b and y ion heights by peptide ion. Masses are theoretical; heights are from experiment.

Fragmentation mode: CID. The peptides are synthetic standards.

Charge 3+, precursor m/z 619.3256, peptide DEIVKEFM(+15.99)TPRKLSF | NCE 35
245.077|25 b2
253.118|3 y2
293.166|1 b5++
358.161|17 b3
366.202|1 y3
374.229|2 y6++
424.753|2 y7++
431.221|1 b7++
457.229|5 b4
494.297|2 y4
498.271|3 y8++
555.263|3 b9++
571.805|16 y9++
636.326|31 y10++
650.398|1 y5
681.840|1 b11++
700.374|80 y11++
714.367|7 b6
745.887|5 b12++
747.451|9 y6
749.908|100 y12++
802.429|11 b13++
806.450|19 y13++
845.945|10 b14++
848.499|4 y7
861.435|2 b7
995.534|1 y8
1008.471|1 b8
1109.518|1 b9
1142.603|1 y9
1271.645|1 y10
1362.672|1 b11
1399.740|1 y11

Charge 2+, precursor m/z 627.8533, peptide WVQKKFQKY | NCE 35
182.081|1 y1
286.155|8 b2
293.155|1 y4++
310.176|8 y2
357.203|1 y5++
409.240|1 b6++
414.214|6 b3
421.250|2 y6++
438.235|3 y3
473.269|2 b7++
485.279|6 y7++
534.814|9 y8++
537.316|100 b8++
542.309|2 b4
585.303|8 y4
670.404|5 b5
713.398|10 y5
817.472|4 b6
841.493|12 y6
945.531|13 b7
969.552|14 y7
1068.620|2 y8
1073.625|1 b8

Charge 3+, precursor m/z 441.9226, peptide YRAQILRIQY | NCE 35
182.081|13 y1
196.108|1 b3++
260.137|3 b4++
290.166|1 y4++
310.140|1 y2
316.679|6 b5++
320.172|1 b2
346.708|2 y5++
373.221|5 b6++
403.250|1 y6++
423.224|2 y3
451.272|3 b7++
467.279|1 y7++
502.798|1 y8++
507.814|7 b8++
519.267|5 b4
571.843|100 b9++
579.325|5 y4
632.352|3 b5
692.409|4 y5
745.436|1 b6
805.493|1 y6
1004.589|1 y8

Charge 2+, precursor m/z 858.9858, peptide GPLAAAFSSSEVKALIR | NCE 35
268.166|1 b3
288.203|5 y2
339.203|9 b4
401.287|14 y3
410.240|14 b5
458.285|2 y8++
472.324|25 y4
481.277|23 b6
545.317|2 y10++
600.419|29 y5
618.851|4 y11++
623.327|1 b13++
628.345|19 b7
654.370|14 y12++
658.846|1 b14++
689.888|26 y13++
699.488|27 y6
715.377|8 b8
715.388|8 b15++
725.407|40 y14++
781.949|9 y15++
802.409|8 b9
828.530|17 y7
889.441|2 b10
915.562|34 y8
1002.594|44 y9
1018.484|8 b11
1089.626|100 y10
1117.552|11 b12
1236.695|86 y11
1245.647|7 b13
1307.732|42 y12
1316.684|8 b14
1378.769|25 y13
1429.769|4 b15
1449.806|5 y14
1542.853|9 b16
1562.890|1 y15

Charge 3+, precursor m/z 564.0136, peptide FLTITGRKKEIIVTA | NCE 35
191.103|12 y2
261.160|14 b2
290.171|1 y3
362.207|3 b3
387.242|1 y7++
395.235|1 b7++
403.255|1 y4
451.289|1 y8++
459.282|1 b8++
475.292|1 b4
516.339|1 y5
523.329|2 b9++
557.851|1 y10++
576.339|1 b5
587.851|1 b10++
608.375|7 y11++
633.361|1 b6
644.393|3 b11++
645.382|3 y6
664.917|6 y12++
700.935|11 b12++
715.440|62 y13++
750.469|100 b13++
771.983|3 y14++
773.477|1 y7
789.462|1 b7
800.993|79 b14++
901.572|1 y8
917.557|1 b8
1045.652|1 b9
1057.673|1 y9
1174.694|1 b10
1215.742|1 y11
1287.778|1 b11
1400.862|1 b12
1429.874|1 y13

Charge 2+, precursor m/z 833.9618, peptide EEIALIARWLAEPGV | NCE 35
259.092|1 b2
272.160|32 y3
372.177|1 b3
401.203|15 y4
443.214|2 b4
448.764|1 b8++
472.240|7 y5
556.298|3 b5
556.317|3 y10++
585.324|5 y6
598.345|3 b10++
648.377|1 y12++
669.382|8 b6
698.385|14 b12++
704.919|3 y13++
740.419|8 b7
746.912|4 b13++
769.440|4 y14++
771.404|10 y7
775.422|29 b14++
896.520|10 b8
927.505|6 y8
998.542|7 y9
1082.599|5 b9
1111.626|4 y10
1195.683|44 b10
1224.710|2 y11
1266.720|44 b11
1295.747|1 y12
1395.763|100 b12
1408.831|1 y13
1492.816|1 b13

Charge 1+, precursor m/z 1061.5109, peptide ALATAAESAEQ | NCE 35
347.156|1 y3
357.213|1 b4
428.250|3 b5
434.188|1 y4
499.287|6 b6
563.231|21 y5
628.330|15 b7
634.268|23 y6
705.305|10 y7
715.362|22 b8
786.399|59 b9
806.353|14 y8
877.390|10 y9
915.442|100 b10
990.474|1 y10

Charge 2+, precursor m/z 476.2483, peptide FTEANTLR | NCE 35
175.119|5 y1
249.123|29 b2
252.150|1 y4++
288.203|6 y2
352.190|2 y6++
378.166|6 b3
389.251|8 y3
402.714|7 y7++
449.203|12 b4
503.294|19 y4
563.246|4 b5
574.331|32 y5
664.294|2 b6
703.373|100 y6
777.378|2 b7
804.421|10 y7

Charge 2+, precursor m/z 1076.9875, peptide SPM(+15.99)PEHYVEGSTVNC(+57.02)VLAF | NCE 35
332.127|1 b3
350.207|1 y3
429.180|1 b4
449.276|1 y4
558.223|10 b5
572.242|1 b10++
609.307|5 y5
666.282|1 b12++
695.282|4 b6
715.816|3 b13++
723.349|11 y6
772.838|5 b14++
798.380|7 y14++
822.418|5 y7
852.853|10 b15++
858.345|12 b7
902.387|51 b16++
911.427|3 y16++
923.466|8 y8
957.413|31 b8
958.930|52 b17++
984.945|5 y17++
994.448|100 b18++
1010.498|4 y9
1033.472|7 y18++
1067.519|2 y10
1086.456|20 b9
1143.478|12 b10
1196.562|15 y11
1230.510|16 b11
1295.630|6 y12
1331.557|6 b12
1430.626|33 b13
1458.693|3 y13
1544.669|10 b14
1595.752|2 y14
1704.699|4 b15
1803.768|4 b16
1821.848|4 y16
1968.883|1 y17

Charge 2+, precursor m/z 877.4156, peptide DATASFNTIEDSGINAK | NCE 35
288.119|3 b3
332.193|19 y3
359.156|5 b4
417.204|2 y8++
445.277|9 y4
446.188|9 b5
473.746|2 y9++
502.298|19 y5
524.269|1 y10++
581.291|2 y11++
589.330|21 y6
593.257|12 b6
698.341|2 y13++
704.357|39 y7
707.299|10 b7
733.860|12 y14++
784.384|30 y15++
808.347|24 b8
819.902|7 y16++
833.400|100 y8
921.431|24 b9
946.484|41 y9
1047.532|38 y10
1050.474|17 b10
1161.575|65 y11
1165.501|13 b11
1252.533|15 b12
1308.643|29 y12
1309.554|9 b13
1395.675|36 y13
1422.638|34 b14
1466.712|6 y14
1536.681|12 b15
1607.718|11 b16

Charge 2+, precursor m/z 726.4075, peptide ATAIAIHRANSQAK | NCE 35
218.150|3 y2
244.129|4 b3
346.208|3 y3
357.213|7 b4
417.751|1 b8++
428.250|18 b5
433.241|15 y4
453.269|3 b9++
456.244|5 y8++
510.291|8 b10++
512.786|15 y9++
541.334|7 b6
547.283|13 y5
548.305|25 y10++
553.807|8 b11++
604.847|22 y11++
617.836|70 b12++
618.321|70 y6
640.365|29 y12++
653.355|100 b13++
678.393|23 b7
690.889|8 y13++
774.422|36 y7
834.494|23 b8
905.532|14 b9
911.481|77 y8
1019.574|24 b10
1024.565|39 y9
1095.602|41 y10
1106.607|5 b11
1208.686|3 y11
1234.665|11 b12
1279.723|2 y12
1305.702|4 b13
1380.771|1 y13

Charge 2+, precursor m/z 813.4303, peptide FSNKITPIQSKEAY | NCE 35
235.108|1 b2
349.151|3 b3
382.161|1 y3
451.261|1 b8++
468.245|1 y8++
477.246|17 b4
510.256|10 y4
515.290|1 b9++
518.769|1 y9++
558.806|1 b10++
575.311|1 y10++
590.330|50 b5
597.288|24 y5
622.854|4 b11++
639.359|6 y11++
687.375|51 b12++
691.377|82 b6
696.380|12 y12++
722.893|88 b13++
725.346|12 y6
739.896|6 y13++
788.430|1 b7
838.430|3 y7
901.514|21 b8
935.483|100 y8
1029.573|26 b9
1036.531|74 y9
1116.605|11 b10
1149.615|27 y10
1244.700|15 b11
1277.710|5 y11
1373.742|1 b12
1391.753|1 y12
1478.785|1 y13